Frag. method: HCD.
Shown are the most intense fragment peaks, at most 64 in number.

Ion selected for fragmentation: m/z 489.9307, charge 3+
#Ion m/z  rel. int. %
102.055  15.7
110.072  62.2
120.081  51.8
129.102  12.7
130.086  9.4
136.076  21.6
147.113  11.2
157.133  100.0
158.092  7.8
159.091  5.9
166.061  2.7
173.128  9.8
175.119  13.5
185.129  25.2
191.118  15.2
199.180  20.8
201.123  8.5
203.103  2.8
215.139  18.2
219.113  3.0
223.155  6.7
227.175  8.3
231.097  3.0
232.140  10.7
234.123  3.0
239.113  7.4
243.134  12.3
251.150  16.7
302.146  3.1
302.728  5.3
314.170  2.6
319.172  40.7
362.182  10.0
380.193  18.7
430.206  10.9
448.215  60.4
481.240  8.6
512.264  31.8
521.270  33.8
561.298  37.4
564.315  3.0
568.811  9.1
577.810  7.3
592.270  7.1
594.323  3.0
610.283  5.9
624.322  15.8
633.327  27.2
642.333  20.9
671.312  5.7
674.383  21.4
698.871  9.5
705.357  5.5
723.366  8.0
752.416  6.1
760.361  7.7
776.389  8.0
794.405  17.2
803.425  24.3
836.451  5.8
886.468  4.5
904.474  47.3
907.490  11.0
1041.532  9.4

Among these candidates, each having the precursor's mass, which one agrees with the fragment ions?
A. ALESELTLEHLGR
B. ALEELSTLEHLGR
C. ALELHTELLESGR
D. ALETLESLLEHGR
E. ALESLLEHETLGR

Answer: C (ALELHTELLESGR). b and y ions matched to peaks: 7 for A, 7 for B, 18 for C, 7 for D and 7 for E.

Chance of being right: 0.99
Peak assignments:
175.119	y1 +R
232.140	y2 +G
319.172	y3 +S
448.215	y4 +E
561.298	y5 +L
674.383	y6 +L
803.425	y7 +E
904.474	y8 +T
1041.532	y9 +H
521.270	y9++
577.810	y10++ +L
642.333	y11++ +E
698.871	y12++ +L
185.129	b2 +AL
314.170	b3 +E
564.315	b5 +LH
794.405	b7 +TE
907.490	b8 +L
158.092	y1-NH3
302.146	y3-NH3
430.206	y4-H2O
886.468	y8-H2O
512.264	y9-H2O++
568.811	y10-H2O++
633.327	y11-H2O++
776.389	b7-H2O
157.133	a2
199.180	int. LL-CO
203.103	int. TE-CO
215.139	int. LE-CO
223.155	int. LH-CO
227.175	int. LL
231.097	int. TE
239.113	int. HT
243.134	int. LE
251.150	int. LH
362.182	int. ELH-H2O
380.193	int. ELH
481.240	int. ELHT
102.055	immonium E
110.072	immonium H